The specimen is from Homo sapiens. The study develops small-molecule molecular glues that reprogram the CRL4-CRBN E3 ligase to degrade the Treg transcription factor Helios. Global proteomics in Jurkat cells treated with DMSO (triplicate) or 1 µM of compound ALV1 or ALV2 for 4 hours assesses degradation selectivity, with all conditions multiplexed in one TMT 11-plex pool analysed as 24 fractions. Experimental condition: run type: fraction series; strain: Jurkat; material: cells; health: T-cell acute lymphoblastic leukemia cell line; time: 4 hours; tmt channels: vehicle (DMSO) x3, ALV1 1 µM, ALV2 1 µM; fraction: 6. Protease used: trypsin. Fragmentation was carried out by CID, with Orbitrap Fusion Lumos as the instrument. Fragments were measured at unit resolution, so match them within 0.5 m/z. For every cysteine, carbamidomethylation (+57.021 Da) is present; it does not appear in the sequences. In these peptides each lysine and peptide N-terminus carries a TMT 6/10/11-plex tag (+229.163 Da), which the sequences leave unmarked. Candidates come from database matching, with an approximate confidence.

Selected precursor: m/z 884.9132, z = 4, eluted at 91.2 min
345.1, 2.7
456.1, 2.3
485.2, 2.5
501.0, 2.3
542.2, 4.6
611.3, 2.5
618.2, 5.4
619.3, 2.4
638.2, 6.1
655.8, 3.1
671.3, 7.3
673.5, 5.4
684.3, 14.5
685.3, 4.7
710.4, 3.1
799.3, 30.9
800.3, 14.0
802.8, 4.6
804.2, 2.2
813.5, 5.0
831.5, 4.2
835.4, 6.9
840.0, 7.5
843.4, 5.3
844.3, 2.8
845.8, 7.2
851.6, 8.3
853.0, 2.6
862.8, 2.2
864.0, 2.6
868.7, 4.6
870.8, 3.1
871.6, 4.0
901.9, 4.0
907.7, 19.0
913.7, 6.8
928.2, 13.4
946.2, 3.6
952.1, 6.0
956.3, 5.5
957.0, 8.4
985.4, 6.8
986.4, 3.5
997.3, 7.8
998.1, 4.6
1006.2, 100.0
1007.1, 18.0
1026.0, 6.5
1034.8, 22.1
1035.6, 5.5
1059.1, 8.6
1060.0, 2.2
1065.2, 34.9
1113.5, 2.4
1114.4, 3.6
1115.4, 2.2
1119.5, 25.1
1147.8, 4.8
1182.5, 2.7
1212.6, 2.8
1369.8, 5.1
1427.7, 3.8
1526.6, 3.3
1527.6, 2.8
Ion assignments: 345.1 -> y2+, 456.1 -> y3-NH3+, 684.3 -> y5+, 685.3 -> y5+ isotope, 799.3 -> y6+, 800.3 -> y6+ isotope, 813.5 -> b14++, 928.2 -> b16++, 957.0 -> b17++, 985.4 -> y8+, 986.4 -> y8+ isotope, 1006.2 -> b18++, 1034.8 -> b19++, 1114.4 -> y9+, 1115.4 -> y9+ isotope, 1147.8 -> b21++, 1369.8 -> b25++, 1526.6 -> y13+, 1527.6 -> y13+ isotope
Top hit: QLSQATAAATNHTTDNGVGPEEESVDPNQYY [high, 90%]
Formula: C146[13C]4H227N40[15N]O58 | Precursor mass error: +1.7 ppm | Source protein: Lysine--tRNA ligase (KARS1, Q15046) | Observed mass: 3535.624 Da | Peptide ends: one end was not made by the enzyme | Order not fixed by the main ion series: Q1-T14, D15-N16, P20-E21, S24-V25, P27-Q29